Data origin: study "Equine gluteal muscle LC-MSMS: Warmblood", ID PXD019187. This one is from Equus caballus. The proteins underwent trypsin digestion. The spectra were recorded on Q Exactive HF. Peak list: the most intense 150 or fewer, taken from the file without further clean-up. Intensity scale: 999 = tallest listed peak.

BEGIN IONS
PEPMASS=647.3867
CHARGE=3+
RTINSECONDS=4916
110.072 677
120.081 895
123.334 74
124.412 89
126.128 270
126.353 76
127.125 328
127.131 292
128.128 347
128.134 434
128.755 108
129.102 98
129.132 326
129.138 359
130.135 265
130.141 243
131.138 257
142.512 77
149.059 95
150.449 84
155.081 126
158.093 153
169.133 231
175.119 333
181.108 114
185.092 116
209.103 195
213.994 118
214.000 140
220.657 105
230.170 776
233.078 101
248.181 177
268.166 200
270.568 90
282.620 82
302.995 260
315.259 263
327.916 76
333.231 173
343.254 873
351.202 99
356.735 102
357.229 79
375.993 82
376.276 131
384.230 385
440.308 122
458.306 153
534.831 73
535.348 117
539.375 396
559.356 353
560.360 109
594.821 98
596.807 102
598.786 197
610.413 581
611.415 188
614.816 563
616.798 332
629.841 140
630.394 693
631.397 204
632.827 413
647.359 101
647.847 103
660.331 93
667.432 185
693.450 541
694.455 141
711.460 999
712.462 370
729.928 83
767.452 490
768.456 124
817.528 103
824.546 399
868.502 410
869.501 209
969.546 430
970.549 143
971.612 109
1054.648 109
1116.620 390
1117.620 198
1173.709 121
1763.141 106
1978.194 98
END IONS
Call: [+229.1629]-LPVATIFTTHATLLGR [secure, 99%]
Molecular formula: C87[13C]4H151N22[15N]O23
Calculated monoisotopic mass: 1939.1458 Da
Error: -3.9 ppm
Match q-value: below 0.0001
Protein match: Glycogen [starch] synthase (GYS1, A0A9L0R5Z0)
Protein positions: 285-300
Species: Equus caballus
Order not fixed by the main ion series: L13-G15
Peaks accounted for: 110.072 imm(H); 120.081 imm(F); 126.128 reporter ion; 127.125 reporter ion; 127.131 reporter ion; 128.128 reporter ion; 128.134 reporter ion; 129.132 reporter ion; 129.138 reporter ion; 130.135 reporter ion; 130.141 reporter ion; 131.138 reporter ion; 158.093 y1-NH3; 175.119 y1; 181.108 int HA-CO; 209.103 int HA; 230.170 whole tag; 268.166 int PVA; 315.259 a1; 343.254 b1; 384.230 y7^2; 440.308 b2; 458.306 y4; 539.375 b3; 559.356 y5; 560.360 y5 13C; 610.413 b4; 611.415 b4 13C; 630.394 y6; 631.397 y6 13C; 693.450 b5-H2O; 694.455 b5-H2O 13C; 711.460 b5; 712.462 b5 13C; 767.452 y7; 768.456 y7 13C; 824.546 b6; 868.502 y8; 869.501 y8 13C; 969.546 y9; 970.549 y9 13C; 971.612 b7; 1054.648 b8-H2O; 1116.620 y10; 1117.620 y10 13C; 1173.709 b9